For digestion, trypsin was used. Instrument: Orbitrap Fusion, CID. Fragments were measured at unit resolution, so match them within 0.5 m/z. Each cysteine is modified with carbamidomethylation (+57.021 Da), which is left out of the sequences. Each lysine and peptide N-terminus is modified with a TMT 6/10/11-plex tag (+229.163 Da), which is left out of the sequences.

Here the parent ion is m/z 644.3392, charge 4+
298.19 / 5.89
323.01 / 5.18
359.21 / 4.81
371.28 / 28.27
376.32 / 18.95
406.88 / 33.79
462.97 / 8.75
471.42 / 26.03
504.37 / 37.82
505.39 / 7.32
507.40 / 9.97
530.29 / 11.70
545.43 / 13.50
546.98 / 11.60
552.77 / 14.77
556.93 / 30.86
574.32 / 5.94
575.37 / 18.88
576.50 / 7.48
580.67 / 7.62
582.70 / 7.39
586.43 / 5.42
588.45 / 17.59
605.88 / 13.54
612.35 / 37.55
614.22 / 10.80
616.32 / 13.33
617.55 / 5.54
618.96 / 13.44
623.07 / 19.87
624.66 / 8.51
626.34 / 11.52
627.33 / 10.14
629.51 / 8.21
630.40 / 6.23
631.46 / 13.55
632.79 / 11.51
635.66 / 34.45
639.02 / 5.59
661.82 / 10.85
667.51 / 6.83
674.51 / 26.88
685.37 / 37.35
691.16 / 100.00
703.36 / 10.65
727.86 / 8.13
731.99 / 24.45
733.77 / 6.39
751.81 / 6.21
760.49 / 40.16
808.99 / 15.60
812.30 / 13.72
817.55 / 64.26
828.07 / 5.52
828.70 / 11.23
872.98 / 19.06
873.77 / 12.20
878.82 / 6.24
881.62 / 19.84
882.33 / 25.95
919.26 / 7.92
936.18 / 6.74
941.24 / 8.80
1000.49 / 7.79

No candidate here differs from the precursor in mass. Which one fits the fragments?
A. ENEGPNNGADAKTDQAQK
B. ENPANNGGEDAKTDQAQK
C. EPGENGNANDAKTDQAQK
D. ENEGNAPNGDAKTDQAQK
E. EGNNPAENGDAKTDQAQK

E fits best. Match counts for b and y ions: 13 for A, 13 for B, 15 for C, 18 for D and 23 for E.

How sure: 99%
Assignments:
mz,ion
817.55,y11²⁺
760.49,y10²⁺
504.37,y2
612.35,y13³⁺
685.37,y4-H2O
406.88,b6²⁺
556.93,b9²⁺
674.51,y8²⁺
882.33,y12²⁺
731.99,y9²⁺
376.32,y1
575.37,y3
588.45,y12³⁺
812.30,b6
545.43,y11³⁺
616.32,a4
530.29,b3
626.34,b4-H2O
828.70,b12²⁺
614.22,b10²⁺
703.36,y4
1000.49,b15²⁺
576.50,y3 iso1
505.39,y2 iso1
359.21,b1